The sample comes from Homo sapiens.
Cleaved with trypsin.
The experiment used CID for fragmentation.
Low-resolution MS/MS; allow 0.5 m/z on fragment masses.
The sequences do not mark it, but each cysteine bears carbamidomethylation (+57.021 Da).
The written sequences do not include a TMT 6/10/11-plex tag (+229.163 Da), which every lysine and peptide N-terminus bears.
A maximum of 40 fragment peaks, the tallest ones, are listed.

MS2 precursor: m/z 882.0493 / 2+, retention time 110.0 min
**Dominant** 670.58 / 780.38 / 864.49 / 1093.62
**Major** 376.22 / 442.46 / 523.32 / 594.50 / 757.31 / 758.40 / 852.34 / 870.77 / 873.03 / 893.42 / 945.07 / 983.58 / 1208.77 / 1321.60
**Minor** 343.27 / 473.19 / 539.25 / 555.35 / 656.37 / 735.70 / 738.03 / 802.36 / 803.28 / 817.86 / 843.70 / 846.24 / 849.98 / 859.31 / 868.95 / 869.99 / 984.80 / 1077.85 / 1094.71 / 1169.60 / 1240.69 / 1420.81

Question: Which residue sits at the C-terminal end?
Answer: K (lysine).

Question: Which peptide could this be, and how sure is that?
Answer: LVLDSIIWAFK (confidence 99%)

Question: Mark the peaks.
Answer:
343.27  b1
376.22  y1
442.46  b2
523.32  y2
555.35  b3
594.50  y3
670.58  b4
757.31  b5
780.38  y4
870.77  b6
873.03  prec-18(2+)
893.42  y5
983.58  b7
1093.62  y7
1094.71  y7 isotope
1169.60  b8
1208.77  y8
1240.69  b9
1321.60  y9
1420.81  y10

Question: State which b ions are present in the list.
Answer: b1, b2, b3, b4, b5, b6, b7, b8 and b9.

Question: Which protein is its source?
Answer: Exportin-1 (XPO1, O14980), residues 873 to 883.

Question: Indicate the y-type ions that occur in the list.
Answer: y1, y2, y3, y4, y5, y7, y8, y9 and y10.